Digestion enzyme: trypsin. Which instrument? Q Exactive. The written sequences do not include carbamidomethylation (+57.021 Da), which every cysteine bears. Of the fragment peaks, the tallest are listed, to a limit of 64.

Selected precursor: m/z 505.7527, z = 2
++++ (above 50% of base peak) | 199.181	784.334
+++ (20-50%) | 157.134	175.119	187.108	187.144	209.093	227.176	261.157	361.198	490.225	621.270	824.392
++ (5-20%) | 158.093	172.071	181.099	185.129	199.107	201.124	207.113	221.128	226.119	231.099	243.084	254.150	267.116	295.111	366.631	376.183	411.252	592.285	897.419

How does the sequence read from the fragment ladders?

Taking the precursor at m/z 505.7527 with its charge of 2+, we get a neutral mass of 1009.491 Da.

y ladder as read from the C-terminus, with water plus a proton (19.018) as the base:
y2 261.157: +242.139 = maybe E + L/I, or K + N; order not shown
y3 376.183: +115.026 = D
y4 490.225: +114.042 = N
y5 621.270: +131.045 = M
y6 784.334: +163.064 = Y
y7 897.419: +113.085 = L/I
Subtract the last y ion from the whole peptide (MH+): 113.08 = L/I

The steps fix LLYMND[242.139], where a mass stands for residues that they leave open. Each L may be isoleucine.

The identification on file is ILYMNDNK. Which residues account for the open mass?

242.139 = NK (calculated 242.138)
The whole peptide comes to 1009.490 Da, against 1009.491 measured.

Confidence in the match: high
Identified fragments:
* 261.157 = y(2)
* 376.183 = y(3)
* 490.225 = y(4)
* 621.270 = y(5)
* 784.334 = y(6)
* 897.419 = y(7)
* 227.176 = b(2)
* 199.181 = a(2)
* 267.116 = internal-YM-CO
* 295.111 = internal-YM